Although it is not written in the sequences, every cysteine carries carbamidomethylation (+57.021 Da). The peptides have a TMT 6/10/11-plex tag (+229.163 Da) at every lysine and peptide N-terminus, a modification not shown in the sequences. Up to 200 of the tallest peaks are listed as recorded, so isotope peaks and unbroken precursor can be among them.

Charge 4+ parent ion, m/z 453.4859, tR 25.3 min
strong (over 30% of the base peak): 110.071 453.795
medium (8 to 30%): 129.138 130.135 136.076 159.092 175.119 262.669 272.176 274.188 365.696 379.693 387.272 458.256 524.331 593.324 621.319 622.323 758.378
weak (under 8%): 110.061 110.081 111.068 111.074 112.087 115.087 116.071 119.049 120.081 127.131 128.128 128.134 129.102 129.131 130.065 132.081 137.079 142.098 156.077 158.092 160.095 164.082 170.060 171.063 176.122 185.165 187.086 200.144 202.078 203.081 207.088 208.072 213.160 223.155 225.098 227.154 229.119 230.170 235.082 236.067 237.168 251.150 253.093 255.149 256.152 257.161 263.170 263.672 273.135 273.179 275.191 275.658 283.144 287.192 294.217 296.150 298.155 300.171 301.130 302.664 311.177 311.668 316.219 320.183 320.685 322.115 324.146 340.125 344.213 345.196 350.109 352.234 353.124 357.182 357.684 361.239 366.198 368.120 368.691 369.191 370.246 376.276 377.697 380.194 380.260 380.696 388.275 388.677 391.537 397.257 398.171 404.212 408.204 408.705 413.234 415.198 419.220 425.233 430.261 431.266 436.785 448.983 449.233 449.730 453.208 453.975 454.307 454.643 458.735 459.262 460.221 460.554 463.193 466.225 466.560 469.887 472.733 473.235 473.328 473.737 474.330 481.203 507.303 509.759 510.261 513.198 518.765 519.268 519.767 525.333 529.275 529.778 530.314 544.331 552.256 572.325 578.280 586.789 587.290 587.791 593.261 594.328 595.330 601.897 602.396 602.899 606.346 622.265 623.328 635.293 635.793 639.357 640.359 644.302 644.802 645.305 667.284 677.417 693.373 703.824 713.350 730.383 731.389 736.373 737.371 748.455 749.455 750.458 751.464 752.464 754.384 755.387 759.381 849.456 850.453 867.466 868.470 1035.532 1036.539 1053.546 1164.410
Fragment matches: 175.119 y1, 274.188 y2, 387.272 y3, 524.331 y4, 262.669 y4(2+), 639.357 y5, 320.183 y5(2+), 754.384 y6, 377.697 y6(2+), 867.466 y7, 1053.546 y8, 287.192 b1, 344.213 b2, 458.256 b3, 621.319 b4, 758.378 b5, 379.693 b5(2+), 472.733 b6(2+), 529.275 b7(2+), 586.789 b8(2+), 644.302 b9(2+), 158.092 y1-17, 257.161 y2-17, 370.246 y3-17, 507.303 y4-17, 311.668 y5-17(2+), 736.373 y6-18, 368.691 y6-18(2+), 849.456 y7-18, 425.233 y7-18(2+), 1035.532 y8-18, 518.765 y8-17(2+), 578.280 b8-17(2+), 635.293 b9-18(2+), 703.824 b10-18(2+), 316.219 a2, 430.261 a3, 593.324 a4, 730.383 a5, 448.983 parent-18(4+), 449.233 parent-17(4+), 185.165 int. LV-28, 213.160 int. LV, 223.155 int. HL-28, 225.098 int. N[Deamidated]H-28, 229.119 int. ID, 251.150 int. HL, 253.093 int. N[Deamidated]H, 272.176 int. WI-28, 273.135 int. YH-28, 296.150 int. HW-28, 300.171 int. WI, 301.130 int. YH, 324.146 int. HW, 368.120 int. DN[Deamidated]H, 415.198 int. WID, 481.203 int. IDN[Deamidated]H, 552.256 int. HWID, 110.071 imm H, 112.087 imm R-17, 136.076 imm Y, 159.092 imm W, 230.170 whole tag, 127.131 tag reporter, 128.128 tag reporter, 128.134 tag reporter, 129.131 tag reporter, 129.138 tag reporter, 130.135 tag reporter, 111.074 imm H 13C, 137.079 imm Y 13C, 160.095 imm W 13C, 176.122 y1 13C, 263.170 y4(2+) 13C, 263.672 y4(2+) 13C2, 273.179 int. WI-28 13C, 275.191 y2 13C, 320.685 y5(2+) 13C, 369.191 y6-18(2+) 13C, 380.194 b5(2+) 13C, 380.696 b5(2+) 13C2, 388.275 y3 13C, 431.266 a3 13C, 459.262 b3 13C, 473.235 b6(2+) 13C, 473.737 b6(2+) 13C2, 519.268 y8-17(2+) 13C, 519.767 y8-17(2+) 13C2, 525.333 y4 13C, 529.778 b7(2+) 13C, 587.290 b8(2+) 13C, 587.791 b8(2+) 13C2, 594.328 a4 13C, 595.330 a4 13C2, 622.323 b4 13C, 623.328 b4 13C2, 635.793 b9-18(2+) 13C, 640.359 y5 13C, 644.802 b9(2+) 13C, 645.305 b9(2+) 13C2, 731.389 a5 13C, 737.371 y6-18 13C, 755.387 y6 13C, 759.381 b5 13C, 850.453 y7-18 13C, 868.470 y7 13C, 1036.539 y8-18 13C
Interpretation: GGNYHWIDN[Deamidated]HLVR
Certainty: secure
Mods: deamidation on N9; Monoisotopic mass: 1809.9114 Da; Precursor mass error: +1.7 ppm; Bond coverage: 12 of 12; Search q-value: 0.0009

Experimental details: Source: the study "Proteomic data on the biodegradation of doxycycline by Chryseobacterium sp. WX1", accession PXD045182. Source organism: Chryseobacterium sp. P567. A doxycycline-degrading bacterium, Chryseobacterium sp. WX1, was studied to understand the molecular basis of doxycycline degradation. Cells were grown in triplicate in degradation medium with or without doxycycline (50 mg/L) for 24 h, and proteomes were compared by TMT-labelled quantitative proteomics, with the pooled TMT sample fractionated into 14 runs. The sample: strain: WX1; material: cells; time: 24 h; medium: doxycycline degradation medium. Proteolysis: trypsin. Instrument used: Orbitrap Exploris 480. Fragmentation used: HCD.